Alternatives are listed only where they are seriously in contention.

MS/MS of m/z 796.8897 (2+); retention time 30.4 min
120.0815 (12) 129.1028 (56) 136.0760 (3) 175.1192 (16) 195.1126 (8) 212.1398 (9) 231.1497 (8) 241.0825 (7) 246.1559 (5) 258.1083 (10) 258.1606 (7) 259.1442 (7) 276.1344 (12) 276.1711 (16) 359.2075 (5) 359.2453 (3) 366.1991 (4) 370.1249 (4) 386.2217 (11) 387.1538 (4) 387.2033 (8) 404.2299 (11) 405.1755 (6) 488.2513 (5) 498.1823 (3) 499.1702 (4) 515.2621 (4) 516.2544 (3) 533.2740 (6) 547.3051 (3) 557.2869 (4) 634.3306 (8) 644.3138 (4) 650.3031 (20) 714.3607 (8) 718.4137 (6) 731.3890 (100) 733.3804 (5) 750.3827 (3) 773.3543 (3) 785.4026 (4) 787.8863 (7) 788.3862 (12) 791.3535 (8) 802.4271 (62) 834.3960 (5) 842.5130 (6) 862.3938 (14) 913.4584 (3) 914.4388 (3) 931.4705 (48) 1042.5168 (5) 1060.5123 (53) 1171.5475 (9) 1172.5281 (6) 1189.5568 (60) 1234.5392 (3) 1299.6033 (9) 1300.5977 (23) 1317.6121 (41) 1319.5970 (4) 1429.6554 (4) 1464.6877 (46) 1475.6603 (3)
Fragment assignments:
y1 175.12
y2 246.16
y3 359.25
y5 547.31
y6 634.33
y7 731.39
y7(2+) 366.20
y8 802.43
y9 931.47
y10 1060.51
y11 1189.56
y12 1317.61
y13 1464.69
b2 276.17
b3 404.23
b4 533.27
b6 791.35
b7 862.39
b11 1234.54
y7-17 714.36
y8-17 785.40
y9-18 913.46
y9-17 914.44
y11-18 1171.55
y11-17 1172.53
y12-18 1299.60
y12-17 1300.60
y12-18(2+) 650.30
b2-18 258.16
b2-17 259.14
b3-18 386.22
b3-17 387.20
b4-18 515.26
b6-18 773.35
a7 834.40
parent-18(2+) 787.89
parent-17(2+) 788.39
QE internal 258.11
FQ internal 276.13
QEE internal 387.15
FQE internal 405.18
Imm-F 120.08
Proposed sequence: KFQEEEAPSGMLAR
P(correct): 0.99
Modified residues: none
Calculated mass: 1591.7664 Da
Backbone bonds with an ion: 12 of 13
Protein: Rho GDP-dissociation inhibitor (FUG_LOCUS337095, A0A2H3HAJ3)

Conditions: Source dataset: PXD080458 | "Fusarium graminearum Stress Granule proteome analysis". Sample origin: Fusarium graminearum. Recorded for this sample: extract: stress granule-enriched fraction. The proteins were cleaved with trypsin. Instrument = Q Exactive.